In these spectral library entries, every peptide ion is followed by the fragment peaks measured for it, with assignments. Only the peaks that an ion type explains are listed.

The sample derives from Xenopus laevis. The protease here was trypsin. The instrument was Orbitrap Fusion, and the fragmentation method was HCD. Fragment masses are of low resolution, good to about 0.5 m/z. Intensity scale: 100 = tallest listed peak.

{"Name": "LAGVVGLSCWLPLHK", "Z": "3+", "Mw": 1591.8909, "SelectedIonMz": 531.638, "ions": [[129.03, 33, "y1-H2O"], [147.08, 18, "y1"], [157.08, 75, "a2"], [159.11, 24, "immonium W"], [185.13, 34, "b2"], [242.14, 23, "b3"], [284.17, 31, "y2"], [397.22, 13, "y3"], [476.18, 10, "y4-H2O"], [494.25, 100, "y4"], [495.31, 30, "y4 isotope"], [568.47, 8, "y10-H2O^2"], [607.35, 13, "y5"], [626.86, 7, "y11^2"], [793.35, 21, "y6"], [896.46, 19, "y7"], [983.44, 53, "y8"], [984.44, 23, "y8 isotope"], [1096.51, 7, "y9"], [1153.53, 31, "y10"], [1154.59, 20, "y10 isotope"]]}
Chance of being right: 99%